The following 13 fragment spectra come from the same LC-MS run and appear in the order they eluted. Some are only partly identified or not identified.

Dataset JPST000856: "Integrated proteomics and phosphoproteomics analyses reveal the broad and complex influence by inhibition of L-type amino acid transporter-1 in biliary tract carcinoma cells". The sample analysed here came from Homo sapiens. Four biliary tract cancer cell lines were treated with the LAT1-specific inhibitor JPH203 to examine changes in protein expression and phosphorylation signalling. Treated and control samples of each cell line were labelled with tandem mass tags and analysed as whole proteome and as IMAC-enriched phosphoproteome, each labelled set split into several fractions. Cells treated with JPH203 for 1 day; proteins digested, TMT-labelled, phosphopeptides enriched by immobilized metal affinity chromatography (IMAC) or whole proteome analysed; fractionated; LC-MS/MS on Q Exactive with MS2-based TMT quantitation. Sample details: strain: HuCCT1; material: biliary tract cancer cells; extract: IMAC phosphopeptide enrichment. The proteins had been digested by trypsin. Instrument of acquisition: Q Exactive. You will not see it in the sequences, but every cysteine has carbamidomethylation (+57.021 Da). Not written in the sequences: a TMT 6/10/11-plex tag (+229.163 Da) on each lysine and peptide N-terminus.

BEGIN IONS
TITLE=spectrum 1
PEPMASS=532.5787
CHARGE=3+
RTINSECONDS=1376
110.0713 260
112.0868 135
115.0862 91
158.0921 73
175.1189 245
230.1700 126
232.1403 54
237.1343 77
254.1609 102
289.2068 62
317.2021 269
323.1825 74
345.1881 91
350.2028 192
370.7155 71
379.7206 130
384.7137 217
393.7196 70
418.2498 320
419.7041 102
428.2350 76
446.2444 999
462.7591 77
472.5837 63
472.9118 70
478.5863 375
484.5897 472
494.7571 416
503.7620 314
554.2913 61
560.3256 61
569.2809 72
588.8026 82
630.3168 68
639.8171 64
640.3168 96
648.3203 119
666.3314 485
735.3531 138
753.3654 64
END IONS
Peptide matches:
  SEPRSPSHS(ph)M(ox)R (prob. 0.60)
  SEPRS(ph)PSHSM(ox)R (prob. 0.30)
  SEPRSPS(ph)HSM(ox)R (prob. 0.05)
Too few site-determining ions to place the modification firmly.
Peaks accounted for (best match):
446.2444,b2
418.2498,a2
317.2021,b1
110.0713,immonium H
175.1189,y1
384.7137,b5-H2O²⁺
350.2028,b4²⁺
112.0868,immonium R-NH3
230.1700,intact tag
254.1609,PR internal
588.8026,b9-H3PO4²⁺
428.2350,b2-H2O
158.0921,y1-NH3
393.7196,b5²⁺
289.2068,a1
554.2913,b8²⁺

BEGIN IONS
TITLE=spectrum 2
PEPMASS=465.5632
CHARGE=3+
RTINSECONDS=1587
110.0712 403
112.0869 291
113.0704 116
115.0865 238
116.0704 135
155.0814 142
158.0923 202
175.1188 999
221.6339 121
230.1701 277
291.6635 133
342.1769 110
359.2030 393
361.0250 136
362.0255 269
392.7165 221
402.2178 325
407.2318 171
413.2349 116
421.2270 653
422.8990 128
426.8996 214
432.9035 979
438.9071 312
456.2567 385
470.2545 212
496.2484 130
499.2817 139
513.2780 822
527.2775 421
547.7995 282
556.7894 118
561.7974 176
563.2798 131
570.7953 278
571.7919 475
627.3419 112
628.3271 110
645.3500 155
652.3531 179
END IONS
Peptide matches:
  GGS(ph)GGTRGPPSR (prob. 0.95)
Matched intensity: 61% | Residues whose order the peaks leave open: G1-R7, P10-S11
Peaks accounted for:
175.1188,y1
432.9035,precursor-H3PO4³⁺
513.2780,y5
421.2270,b8-H3PO4²⁺
527.2775,b5-H3PO4
359.2030,y3
456.2567,y4
112.0869,immonium R-NH3
230.1701,intact tag
392.7165,b7-H3PO4²⁺
470.2545,b4-H3PO4
158.0923,y1-NH3
652.3531,y6-NH3
561.7974,b11-H3PO4²⁺
155.0814,GP internal
496.2484,y5-NH3
413.2349,b3-H3PO4
342.1769,y3-NH3
628.3271,b6-H3PO4

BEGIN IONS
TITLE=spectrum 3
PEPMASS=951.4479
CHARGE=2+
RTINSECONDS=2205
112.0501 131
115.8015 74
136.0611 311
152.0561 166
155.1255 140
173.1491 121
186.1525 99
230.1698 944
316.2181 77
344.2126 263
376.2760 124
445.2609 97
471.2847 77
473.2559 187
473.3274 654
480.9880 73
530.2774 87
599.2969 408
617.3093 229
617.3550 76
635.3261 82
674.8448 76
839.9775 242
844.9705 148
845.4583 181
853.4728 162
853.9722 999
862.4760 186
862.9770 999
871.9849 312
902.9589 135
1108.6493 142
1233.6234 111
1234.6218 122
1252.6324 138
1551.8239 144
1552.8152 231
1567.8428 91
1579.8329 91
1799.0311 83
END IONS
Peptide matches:
  NEGSPS(ph)PRQS(ph)PK (prob. 0.90)
  NEGS(ph)PS(ph)PRQSPK (prob. 0.05)
Too few site-determining ions to place the modification firmly.
Matched intensity: 34% | Residues whose order the peaks leave open: P5-S10
Peaks accounted for (best match):
230.1698,intact tag
473.3274,y2
599.2969,b4-H2O
344.2126,b1
617.3093,b4
473.2559,b2
376.2760,y1
445.2609,a2
530.2774,b3
316.2181,a1

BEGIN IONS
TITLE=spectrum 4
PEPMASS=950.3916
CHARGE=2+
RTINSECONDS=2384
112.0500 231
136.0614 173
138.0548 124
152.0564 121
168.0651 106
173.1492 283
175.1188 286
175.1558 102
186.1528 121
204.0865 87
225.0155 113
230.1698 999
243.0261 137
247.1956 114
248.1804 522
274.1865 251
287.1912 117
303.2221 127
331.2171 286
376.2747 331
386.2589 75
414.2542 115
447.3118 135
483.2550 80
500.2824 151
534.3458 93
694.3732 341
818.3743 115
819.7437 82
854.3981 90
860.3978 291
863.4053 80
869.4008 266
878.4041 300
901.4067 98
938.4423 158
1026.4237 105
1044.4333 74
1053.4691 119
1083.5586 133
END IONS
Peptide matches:
  TM(ox)S(ph)SDDEDCSAK (prob. 0.50)
  TM(ox)SS(ph)DDEDCSAK (prob. 0.50)
Too few site-determining ions to place the modification firmly.
Peaks accounted for (best match):
230.1698,intact tag
694.3732,y4
376.2747,y1
331.2171,b1
938.4423,y6
447.3118,y2
303.2221,a1
1053.4691,y7
414.2542,b2-CH4SO
901.4067,precursor-H3PO4²⁺
534.3458,y3

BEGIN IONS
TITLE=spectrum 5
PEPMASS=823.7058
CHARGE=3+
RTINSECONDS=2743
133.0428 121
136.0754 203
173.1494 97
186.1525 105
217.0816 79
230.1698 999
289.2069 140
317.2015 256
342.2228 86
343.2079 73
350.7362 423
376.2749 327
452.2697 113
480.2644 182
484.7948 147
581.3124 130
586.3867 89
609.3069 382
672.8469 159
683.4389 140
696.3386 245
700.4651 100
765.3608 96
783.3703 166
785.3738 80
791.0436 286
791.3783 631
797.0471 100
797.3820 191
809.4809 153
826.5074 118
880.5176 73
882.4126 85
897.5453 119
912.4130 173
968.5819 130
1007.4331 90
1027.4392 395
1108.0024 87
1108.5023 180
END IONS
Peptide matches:
  SYESSEDCSEAAGS(ph)PARK (prob. 0.99)
Matched intensity: 83% | Residues whose order the peaks leave open: C8-S14, P15-R17
Peaks accounted for:
230.1698,intact tag
791.3783,precursor-H3PO4³⁺+i
350.7362,y4²⁺
1027.4392,b7
609.3069,b3
376.2749,y1
791.0436,precursor-H3PO4³⁺
317.2015,b1
696.3386,b4
136.0754,immonium Y
480.2644,b2
912.4130,b6
783.3703,b5
672.8469,y11-H3PO4²⁺
484.7948,y8-H3PO4²⁺
289.2069,a1
683.4389,y4-NH3
581.3124,a3
968.5819,y8-H3PO4
133.0428,immonium C(cam)
897.5453,y7-H3PO4
826.5074,y6-H3PO4
452.2697,a2
700.4651,y4
765.3608,b5-H2O
586.3867,y3-NH3
342.2228,y4-NH3²⁺
217.0816,ES internal

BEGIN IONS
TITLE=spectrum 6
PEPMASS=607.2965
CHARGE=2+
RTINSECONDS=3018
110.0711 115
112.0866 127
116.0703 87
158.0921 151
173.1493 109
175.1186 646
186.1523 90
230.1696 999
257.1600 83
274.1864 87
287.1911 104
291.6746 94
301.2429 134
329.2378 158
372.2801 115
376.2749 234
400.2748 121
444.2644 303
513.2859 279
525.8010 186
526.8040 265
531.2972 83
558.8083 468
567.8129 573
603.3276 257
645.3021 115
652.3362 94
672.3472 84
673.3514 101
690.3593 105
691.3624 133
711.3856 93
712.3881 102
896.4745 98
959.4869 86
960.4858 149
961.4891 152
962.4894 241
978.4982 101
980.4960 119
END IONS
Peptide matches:
  VDS(ph)PTMVR (prob. 0.98)
Matched intensity: 45% | Residues whose order the peaks leave open: P4-M6
Peaks accounted for:
230.1696,intact tag
175.1186,y1
444.2644,b2
513.2859,b3-H3PO4
603.3276,y5
329.2378,b1
158.0921,y1-NH3
301.2429,a1
112.0866,immonium R-NH3
711.3856,b5-H3PO4
274.1864,y2
672.3472,y6-H3PO4
257.1600,y2-NH3

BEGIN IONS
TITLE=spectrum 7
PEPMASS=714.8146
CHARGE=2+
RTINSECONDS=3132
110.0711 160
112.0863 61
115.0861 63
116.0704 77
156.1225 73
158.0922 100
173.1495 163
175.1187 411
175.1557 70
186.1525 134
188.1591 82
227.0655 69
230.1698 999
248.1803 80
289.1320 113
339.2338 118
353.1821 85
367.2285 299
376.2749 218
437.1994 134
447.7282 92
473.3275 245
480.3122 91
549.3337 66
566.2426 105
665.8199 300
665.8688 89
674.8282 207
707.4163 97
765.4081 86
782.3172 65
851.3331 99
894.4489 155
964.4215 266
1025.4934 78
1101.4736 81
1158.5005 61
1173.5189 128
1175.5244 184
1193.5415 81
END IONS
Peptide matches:
  HLS(ph)SEEMMR (prob. 0.95)
Matched intensity: 62% | Residues whose order the peaks leave open: S4-E5
Peaks accounted for:
230.1698,intact tag
175.1187,y1
665.8199,precursor-H3PO4²⁺
367.2285,b1
964.4215,y8-H3PO4
110.0711,immonium H
894.4489,b6-H3PO4
437.1994,y3
339.2338,a1
289.1320,y2-NH3
566.2426,y4
158.0922,y1-NH3
851.3331,y7-H3PO4
447.7282,b6-H3PO4²⁺
480.3122,b2
765.4081,b5-H3PO4
1025.4934,b7-H3PO4
549.3337,b3-H3PO4
782.3172,y6
112.0863,immonium R-NH3

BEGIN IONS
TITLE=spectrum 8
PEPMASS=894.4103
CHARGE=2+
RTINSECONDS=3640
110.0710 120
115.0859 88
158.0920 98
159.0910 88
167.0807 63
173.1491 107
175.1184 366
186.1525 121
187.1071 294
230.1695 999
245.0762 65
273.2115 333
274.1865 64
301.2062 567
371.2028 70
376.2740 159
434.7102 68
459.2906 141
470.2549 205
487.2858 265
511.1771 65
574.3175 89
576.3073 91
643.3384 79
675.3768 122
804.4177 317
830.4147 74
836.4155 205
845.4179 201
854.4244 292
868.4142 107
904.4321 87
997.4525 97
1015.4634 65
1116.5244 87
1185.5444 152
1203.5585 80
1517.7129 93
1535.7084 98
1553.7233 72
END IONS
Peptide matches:
  AWSS(ph)QDEVSTNVR (prob. 0.99)
Matched intensity: 66% | Residues whose order the peaks leave open: S4-D6, S9-N11
Peaks accounted for:
230.1695,intact tag
301.2062,b1
175.1184,y1
273.2115,a1
804.4177,y7
187.1071,VS internal
487.2858,b2
845.4179,precursor-H3PO4²⁺
459.2906,a2
675.3768,y6
158.0920,y1-NH3
576.3073,y5
574.3175,b3
159.0910,immonium W
1116.5244,y10-H3PO4
1203.5585,y11-H3PO4
643.3384,b4-H3PO4
371.2028,y3-NH3
245.0762,DE internal
1015.4634,b7-H3PO4
274.1865,y2

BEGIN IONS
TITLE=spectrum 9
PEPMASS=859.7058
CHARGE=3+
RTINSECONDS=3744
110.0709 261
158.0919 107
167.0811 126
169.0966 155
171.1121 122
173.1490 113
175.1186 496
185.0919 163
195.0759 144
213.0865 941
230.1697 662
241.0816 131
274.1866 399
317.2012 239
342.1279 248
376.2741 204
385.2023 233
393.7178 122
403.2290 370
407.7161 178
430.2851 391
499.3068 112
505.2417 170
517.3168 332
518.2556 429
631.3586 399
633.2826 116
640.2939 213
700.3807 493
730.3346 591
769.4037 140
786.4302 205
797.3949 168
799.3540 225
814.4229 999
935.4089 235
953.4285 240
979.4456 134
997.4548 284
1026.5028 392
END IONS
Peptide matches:
  SLSNS(ph)NPDISGTPTS(ph)PDDEVR (prob. 0.95)
Matched intensity: 70% | Residues whose order the peaks leave open: S5-S15
Peaks accounted for:
814.4229,b6-H3PO4
213.0865,PD internal
230.1697,intact tag
730.3346,y6
175.1186,y1
700.3807,b5-H3PO4
518.2556,y4
274.1866,y2
631.3586,b4
1026.5028,b8-H3PO4
430.2851,b2
403.2290,y3
517.3168,b3
997.4548,y9-H3PO4
317.2012,b1
799.3540,y7-H3PO4
185.0919,PD-CO internal
633.2826,y5
499.3068,b3-H2O
158.0919,y1-NH3

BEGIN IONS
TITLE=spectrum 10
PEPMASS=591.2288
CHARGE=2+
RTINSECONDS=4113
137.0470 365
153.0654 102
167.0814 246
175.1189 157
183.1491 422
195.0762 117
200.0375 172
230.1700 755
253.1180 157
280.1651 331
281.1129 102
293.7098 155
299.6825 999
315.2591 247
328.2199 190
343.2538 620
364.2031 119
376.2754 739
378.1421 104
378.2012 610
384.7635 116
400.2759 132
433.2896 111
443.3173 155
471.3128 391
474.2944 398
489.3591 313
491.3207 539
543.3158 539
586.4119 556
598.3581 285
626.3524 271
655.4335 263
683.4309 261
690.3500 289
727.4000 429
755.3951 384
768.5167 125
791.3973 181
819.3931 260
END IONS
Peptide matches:
  LMS(ph)M(ox)EMD (prob. 0.99)
Matched intensity: 24% | Residues whose order the peaks leave open: S3-D7
Peaks accounted for:
230.1700,intact tag
343.2538,b1
543.3158,b3-H3PO4
474.2944,b2
690.3500,b4-H3PO4
819.3931,b5-H3PO4
315.2591,a1

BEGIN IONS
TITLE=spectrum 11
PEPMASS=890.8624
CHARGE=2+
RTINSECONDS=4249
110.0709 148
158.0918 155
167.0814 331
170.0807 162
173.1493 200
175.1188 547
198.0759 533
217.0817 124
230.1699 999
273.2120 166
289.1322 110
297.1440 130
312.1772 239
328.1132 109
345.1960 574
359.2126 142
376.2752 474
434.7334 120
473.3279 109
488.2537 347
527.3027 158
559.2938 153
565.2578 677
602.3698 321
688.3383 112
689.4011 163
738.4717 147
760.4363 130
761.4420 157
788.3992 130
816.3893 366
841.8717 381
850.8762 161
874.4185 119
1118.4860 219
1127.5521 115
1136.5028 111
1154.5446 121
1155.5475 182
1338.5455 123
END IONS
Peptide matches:
  DLS(ph)MSEEDQMMR (prob. 0.80)
  DLSMS(ph)EEDQMMR (prob. 0.05)
Too few site-determining ions to place the modification firmly.
Peaks accounted for (best match):
230.1699,intact tag
565.2578,y4
345.1960,b1
175.1188,y1
841.8717,precursor-H3PO4²⁺
1118.4860,b8-H3PO4
527.3027,b3-H3PO4
158.0918,y1-NH3
1338.5455,y11-H3PO4
874.4185,b6-H3PO4
289.1322,y2-NH3

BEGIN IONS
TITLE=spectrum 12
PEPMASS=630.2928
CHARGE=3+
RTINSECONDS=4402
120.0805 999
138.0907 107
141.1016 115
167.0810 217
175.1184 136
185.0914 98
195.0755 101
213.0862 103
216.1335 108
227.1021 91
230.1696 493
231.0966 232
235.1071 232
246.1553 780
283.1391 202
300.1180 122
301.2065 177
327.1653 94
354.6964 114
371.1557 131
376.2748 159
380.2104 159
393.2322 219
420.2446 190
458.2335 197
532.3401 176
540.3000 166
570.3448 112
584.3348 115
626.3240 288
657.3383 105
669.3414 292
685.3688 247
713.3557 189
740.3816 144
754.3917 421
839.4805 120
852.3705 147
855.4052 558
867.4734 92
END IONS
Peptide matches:
  ALS(ph)SDS(ph)ILSPAPDAR (prob. 0.50)
  ALSS(ph)DS(ph)ILSPAPDAR (prob. 0.45)
Too few site-determining ions to place the modification firmly.
Peaks accounted for (best match):
246.1553,y2
230.1696,intact tag
626.3240,y6
685.3688,b5-H3PO4
458.2335,y4
713.3557,y7
301.2065,b1
852.3705,b6-H3PO4
175.1184,y1
570.3448,b4-H3PO4

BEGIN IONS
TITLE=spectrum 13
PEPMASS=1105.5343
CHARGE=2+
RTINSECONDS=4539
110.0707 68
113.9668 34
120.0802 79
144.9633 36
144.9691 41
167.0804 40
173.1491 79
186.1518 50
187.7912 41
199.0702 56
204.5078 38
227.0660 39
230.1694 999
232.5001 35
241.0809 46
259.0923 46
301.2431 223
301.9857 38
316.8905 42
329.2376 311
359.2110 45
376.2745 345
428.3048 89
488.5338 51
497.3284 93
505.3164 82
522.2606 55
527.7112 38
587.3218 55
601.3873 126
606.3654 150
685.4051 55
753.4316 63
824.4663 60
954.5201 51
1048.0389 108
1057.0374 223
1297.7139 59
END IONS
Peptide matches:
  VVS(ph)STSEEEEAFTEK (prob. 0.75)
  VVSS(ph)TSEEEEAFTEK (prob. 0.10)
  VVSST(ph)SEEEEAFTEK (prob. 0.10)
  VVSSTS(ph)EEEEAFTEK (prob. 0.05)
Too few site-determining ions to place the modification firmly.
Peaks accounted for (best match):
230.1694,intact tag
376.2745,y1
329.2376,b1
301.2431,a1
606.3654,y3
497.3284,b3-H3PO4
428.3048,b2
505.3164,y2
120.0802,immonium F
753.4316,y4
824.4663,y5
685.4051,b5-H3PO4